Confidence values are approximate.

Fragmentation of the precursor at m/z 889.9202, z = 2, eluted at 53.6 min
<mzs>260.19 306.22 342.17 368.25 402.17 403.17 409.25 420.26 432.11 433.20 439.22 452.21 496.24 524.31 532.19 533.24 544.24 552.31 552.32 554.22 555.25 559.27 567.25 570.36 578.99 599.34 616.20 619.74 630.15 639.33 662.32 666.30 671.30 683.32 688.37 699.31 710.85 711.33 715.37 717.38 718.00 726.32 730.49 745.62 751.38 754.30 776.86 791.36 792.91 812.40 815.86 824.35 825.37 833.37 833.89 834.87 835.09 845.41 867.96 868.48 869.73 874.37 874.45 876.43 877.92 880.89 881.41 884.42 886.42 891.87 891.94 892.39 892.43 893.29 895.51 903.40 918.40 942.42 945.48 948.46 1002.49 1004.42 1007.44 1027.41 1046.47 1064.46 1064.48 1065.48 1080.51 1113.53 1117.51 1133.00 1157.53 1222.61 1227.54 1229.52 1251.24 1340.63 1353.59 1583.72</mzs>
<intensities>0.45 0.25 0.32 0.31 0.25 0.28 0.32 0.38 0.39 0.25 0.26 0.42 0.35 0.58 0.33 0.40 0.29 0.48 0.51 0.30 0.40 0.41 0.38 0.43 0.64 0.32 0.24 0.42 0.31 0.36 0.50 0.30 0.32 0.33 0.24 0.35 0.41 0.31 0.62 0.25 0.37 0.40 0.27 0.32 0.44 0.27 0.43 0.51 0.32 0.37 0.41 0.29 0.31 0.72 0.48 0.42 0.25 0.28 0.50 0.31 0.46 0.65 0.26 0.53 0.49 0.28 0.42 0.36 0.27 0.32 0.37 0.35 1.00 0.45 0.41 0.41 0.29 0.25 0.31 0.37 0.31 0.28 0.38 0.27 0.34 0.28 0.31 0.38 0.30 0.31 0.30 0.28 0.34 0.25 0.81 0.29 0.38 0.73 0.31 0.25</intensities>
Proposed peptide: PVNQLYGSDSLETAER, probability 0.55
Annotation:
439.22 → b4
452.21 → y8-NH3²⁺
524.31 → a5
552.32 → b5
715.37 → b6
726.32 → y13-NH3²⁺
881.41 → parent-NH3²⁺
903.40 → y8-NH3
1007.44 → y9
1046.47 → y10-H2O
1064.48 → y10
1065.48 → y10 M+1
1157.53 → b11-NH3
1227.54 → y11
1340.63 → y12

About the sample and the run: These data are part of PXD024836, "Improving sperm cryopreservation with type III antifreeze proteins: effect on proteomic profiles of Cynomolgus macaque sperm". The protein sample was treated with trypsin for digestion. For these measurements the instrument was timsTOF Pro.